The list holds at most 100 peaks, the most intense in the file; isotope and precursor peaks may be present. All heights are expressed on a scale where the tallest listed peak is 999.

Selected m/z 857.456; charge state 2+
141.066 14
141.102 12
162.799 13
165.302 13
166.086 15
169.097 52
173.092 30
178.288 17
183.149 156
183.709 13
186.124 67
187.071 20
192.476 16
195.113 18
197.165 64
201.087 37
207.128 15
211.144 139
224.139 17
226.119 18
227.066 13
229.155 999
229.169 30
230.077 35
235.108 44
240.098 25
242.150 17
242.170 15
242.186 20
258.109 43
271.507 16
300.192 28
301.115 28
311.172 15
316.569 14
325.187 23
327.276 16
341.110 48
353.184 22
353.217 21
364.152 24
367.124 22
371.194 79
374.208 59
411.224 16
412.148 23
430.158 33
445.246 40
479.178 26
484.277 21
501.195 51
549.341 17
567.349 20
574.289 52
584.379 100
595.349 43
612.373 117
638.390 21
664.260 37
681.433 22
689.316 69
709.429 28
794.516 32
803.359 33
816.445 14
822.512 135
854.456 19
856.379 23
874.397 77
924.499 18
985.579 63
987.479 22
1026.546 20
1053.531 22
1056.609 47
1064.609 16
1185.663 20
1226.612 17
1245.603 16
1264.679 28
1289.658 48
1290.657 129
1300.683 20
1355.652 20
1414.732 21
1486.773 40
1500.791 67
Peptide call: KIEQLPIYAEDNAPL (confident, 99%)
PTMs: none
Formula: C78H124N18O25
Calculated mass: 1712.8985 Da
Intensity explained: 66%
From protein: MICOS complex subunit MIC27 (moma-1, Q21154)
Location: 44-58
Taxon: Caenorhabditis elegans
Termini: one end was not made by the enzyme
Residues whose order the peaks leave open: K1-I2, E3-L5, P14-L15
Interpreted peaks: 229.16 (y2), 211.14 (y2-H2O), 822.51 (b7), 612.37 (b5), 584.38 (a5), 371.19 (int IEQ), 874.40 (y8-H2O), 689.32 (int PIYAED), 985.58 (b8), 374.21 (int PIY), 574.29 (int PIYAE), 169.10 (int AP), 1056.61 (b9), 235.11 (int YA), 595.35 (b5-NH3), 258.11 (int EQ), 445.25 (int PIYA), 201.09 (int AE), 230.08 (int DN), 430.16 (int AEDN), 794.52 (a7), 173.09 (int AE-CO), 301.12 (int DNA), 709.43 (b6), 300.19 (y3), 479.18 (int YAED), 240.10 (int EQ-H2O), 364.15 (int YAE), 681.43 (a6), 987.48 (y9-H2O), 353.18 (int IEQ-H2O), 484.28 (b8-H2O++), 1414.73 (b12), 353.22 (b3-H2O), 1185.66 (b10), 1300.68 (b11), 242.19 (b2), 242.15 (int QL), 141.10 (int AP-CO)

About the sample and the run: Sample from Caenorhabditis elegans. The sample: strain: syp-4::ha(ie29); gfp::cosa-1(meIs8); genotype: HA-tagged SYP-4, GFP-tagged COSA-1; material: meiotic nuclei from germline; time: young adult (48 hours after L1); medium: peptone-enriched nematode growth medium with E. coli OP50; treatment: bait: anti-HA antibody (SYP-4::HA); extract: anti-HA immunoprecipitation, in-gel digestion. Peptides were generated by digestion with chymotrypsin.